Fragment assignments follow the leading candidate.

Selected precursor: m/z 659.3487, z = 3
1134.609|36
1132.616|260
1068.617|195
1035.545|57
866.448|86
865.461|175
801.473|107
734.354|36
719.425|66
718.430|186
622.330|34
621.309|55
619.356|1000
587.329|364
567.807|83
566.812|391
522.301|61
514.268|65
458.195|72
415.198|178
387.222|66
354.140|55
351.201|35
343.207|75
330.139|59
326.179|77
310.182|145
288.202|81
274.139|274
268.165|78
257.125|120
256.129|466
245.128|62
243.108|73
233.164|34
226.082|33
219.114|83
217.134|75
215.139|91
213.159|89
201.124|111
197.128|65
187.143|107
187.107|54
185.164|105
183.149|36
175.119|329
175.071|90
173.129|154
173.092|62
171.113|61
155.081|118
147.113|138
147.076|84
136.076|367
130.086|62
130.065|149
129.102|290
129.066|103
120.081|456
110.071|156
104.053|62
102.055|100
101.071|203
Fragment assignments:
175.119  y1
288.202  y2
522.301  y4
619.356  y5
310.182  y5 2+
718.430  y6
865.461  y7
1132.616  y10
566.812  y10 2+
175.071  b2
274.139  b3
387.222  b4
351.201  y6-NH3 2+
1068.617  y10-CH4SO
622.330  y11-NH3 2+
256.129  b3-H2O
147.076  a2
155.081  PG internal
171.113  GL internal
173.129  LS-CO internal
185.164  VL-CO internal
187.107  SV internal
197.128  VP internal
201.124  LS internal
213.159  VL internal
217.134  PF-CO internal
243.108  NQ internal
245.128  PF internal
257.125  QQ internal
268.165  PGL internal
330.139  SNQ internal
415.198  PGLM(ox) internal
458.195  SNQQ internal
514.268  PGLM(ox)V internal
101.071  imm(Q)
104.053  imm(M)
120.081  imm(F)
Call: SSVLSNQQPGLM(ox)VPFSLR
Probability: 0.99
Molecular formula: C86H142N24O27S | Matched intensity: 68% | Cleavages seen: 10 of 17 | Source protein: Protein transport protein Sec24A (SEC24A, O95486) | Protein's organism: Homo sapiens | Residues the ladder does not order: S5-Q8, P9-L11, F15-S16

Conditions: The sample derives from Homo sapiens. Experimental condition: strain: primary erythroid progenitor (CFU-E) cells; material: whole cell lysate; clinical group: healthy donor; treatment: unstimulated, growth factor deprived; method: label-free LC-MS/MS, Q Exactive. Digestion was done with trypsin. The peptide ions were fragmented by HCD.